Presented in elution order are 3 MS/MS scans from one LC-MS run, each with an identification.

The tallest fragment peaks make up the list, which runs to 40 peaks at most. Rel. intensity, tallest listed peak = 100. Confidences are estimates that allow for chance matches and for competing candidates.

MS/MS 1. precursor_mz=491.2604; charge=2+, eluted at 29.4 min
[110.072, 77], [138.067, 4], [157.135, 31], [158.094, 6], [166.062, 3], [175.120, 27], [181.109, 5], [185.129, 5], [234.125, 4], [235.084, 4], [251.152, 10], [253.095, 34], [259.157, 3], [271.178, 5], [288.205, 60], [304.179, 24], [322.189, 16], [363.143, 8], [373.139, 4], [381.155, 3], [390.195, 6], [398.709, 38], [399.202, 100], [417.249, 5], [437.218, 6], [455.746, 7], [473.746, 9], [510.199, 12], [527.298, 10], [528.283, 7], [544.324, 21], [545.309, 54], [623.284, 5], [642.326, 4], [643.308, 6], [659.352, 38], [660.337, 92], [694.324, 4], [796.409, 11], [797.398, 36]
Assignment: ALHDQQ(+0.98)LR
Confidence in the match: secure
Bonds covered: 7 of 7; Source protein: Vimentin-type intermediate filament-associated coiled-coil protein (VMAC, Q2NL98)
Ions assigned: 110.072 = imm H; 157.135 = a2; 158.094 = y1-NH3; 175.120 = y1; 185.129 = b2; 251.152 = int LH; 253.095 = int HD; 271.178 = y2-NH3; 288.205 = y2; 304.179 = b3-H2O; 322.189 = b3; 373.139 = int DQQ(+0.98); 381.155 = int HDQ; 390.195 = y6-H2O²⁺; 399.202 = y6²⁺; 417.249 = y3; 437.218 = b4; 455.746 = y7²⁺; 510.199 = int HDQQ(+0.98); 527.298 = y4-H2O; 528.283 = y4-NH3; 545.309 = y4; 642.326 = y5-H2O; 643.308 = y5-NH3; 660.337 = y5; 694.324 = b6; 797.398 = y6

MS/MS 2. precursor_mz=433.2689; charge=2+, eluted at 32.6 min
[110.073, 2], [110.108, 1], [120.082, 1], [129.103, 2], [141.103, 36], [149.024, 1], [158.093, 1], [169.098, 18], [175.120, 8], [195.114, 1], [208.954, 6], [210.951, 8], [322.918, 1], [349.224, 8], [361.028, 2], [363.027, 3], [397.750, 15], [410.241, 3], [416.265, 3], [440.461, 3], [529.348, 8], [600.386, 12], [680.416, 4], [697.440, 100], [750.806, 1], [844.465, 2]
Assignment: APPALQIR
Confidence in the match: secure
Bonds covered: 6 of 7; Source protein: Vimentin-type intermediate filament-associated coiled-coil protein (VMAC, Q2NL98)
Ions assigned: 141.103 = a2; 158.093 = y1-NH3; 169.098 = b2; 175.120 = y1; 195.114 = int PP; 349.224 = y6²⁺; 397.750 = y7²⁺; 410.241 = int PALQ; 416.265 = y3; 529.348 = y4; 600.386 = y5; 680.416 = y6-NH3; 697.440 = y6

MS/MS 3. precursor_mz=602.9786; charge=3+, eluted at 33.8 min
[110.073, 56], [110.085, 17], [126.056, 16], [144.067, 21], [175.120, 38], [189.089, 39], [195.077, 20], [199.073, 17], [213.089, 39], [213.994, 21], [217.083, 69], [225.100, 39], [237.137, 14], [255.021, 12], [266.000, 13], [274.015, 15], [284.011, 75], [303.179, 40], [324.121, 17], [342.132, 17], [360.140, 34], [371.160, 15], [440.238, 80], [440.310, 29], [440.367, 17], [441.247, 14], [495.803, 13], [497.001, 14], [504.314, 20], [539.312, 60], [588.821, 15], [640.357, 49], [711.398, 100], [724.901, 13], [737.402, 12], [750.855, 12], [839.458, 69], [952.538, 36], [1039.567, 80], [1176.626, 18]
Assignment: (+42.01)-TSEATVHSLQATVHQR
Confidence in the match: secure
Bonds covered: 12 of 15; Source protein: Vimentin-type intermediate filament-associated coiled-coil protein (VMAC, Q2NL98)
Ions assigned: 110.073 = imm H; 144.067 = b1; 175.120 = y1; 189.089 = int SE-CO; 199.073 = int SE-H2O; 213.089 = b2-H2O; 217.083 = int SE; 225.100 = int HS; 237.137 = int VH; 303.179 = y2; 342.132 = b3-H2O; 360.140 = b3; 440.238 = y3; 539.312 = y4; 588.821 = y10²⁺; 640.357 = y5; 711.398 = y6; 839.458 = y7; 952.538 = y8; 1039.567 = y9; 1176.626 = y10

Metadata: Species: Homo sapiens. Spectra were acquired by HCD fragmentation.